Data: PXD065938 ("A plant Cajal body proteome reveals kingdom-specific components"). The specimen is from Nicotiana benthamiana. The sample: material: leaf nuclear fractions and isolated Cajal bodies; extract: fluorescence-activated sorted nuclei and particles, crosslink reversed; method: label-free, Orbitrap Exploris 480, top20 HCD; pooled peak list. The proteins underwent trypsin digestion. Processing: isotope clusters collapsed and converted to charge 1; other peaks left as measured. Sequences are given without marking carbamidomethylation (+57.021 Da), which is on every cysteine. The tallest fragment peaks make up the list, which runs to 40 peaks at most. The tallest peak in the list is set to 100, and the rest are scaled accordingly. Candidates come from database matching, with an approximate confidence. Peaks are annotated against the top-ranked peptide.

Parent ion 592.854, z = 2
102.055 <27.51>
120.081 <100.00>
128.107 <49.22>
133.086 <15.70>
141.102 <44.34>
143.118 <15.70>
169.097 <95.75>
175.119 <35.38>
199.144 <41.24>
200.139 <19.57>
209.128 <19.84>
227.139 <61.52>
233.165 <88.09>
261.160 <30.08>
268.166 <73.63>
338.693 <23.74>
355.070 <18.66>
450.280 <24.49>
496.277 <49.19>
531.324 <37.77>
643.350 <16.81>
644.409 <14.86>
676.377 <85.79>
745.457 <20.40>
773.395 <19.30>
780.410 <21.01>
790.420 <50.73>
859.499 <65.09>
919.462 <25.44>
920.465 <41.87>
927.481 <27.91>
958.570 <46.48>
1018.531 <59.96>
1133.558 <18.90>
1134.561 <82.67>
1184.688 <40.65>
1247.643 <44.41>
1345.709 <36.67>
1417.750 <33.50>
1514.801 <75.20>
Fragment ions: 175.119 [y1+], 531.324 [y5+], 644.409 [y6+], 745.457 [y7+], 859.499 [y8+], 958.570 [y9+], 227.139 [b2+], 209.128 [b2-H2O+], 128.107 [a1+], 199.144 [a2+]
Sequence: (ac)-LAVNTIGSLVR, 0.70
Neutral mass: 1183.693 Da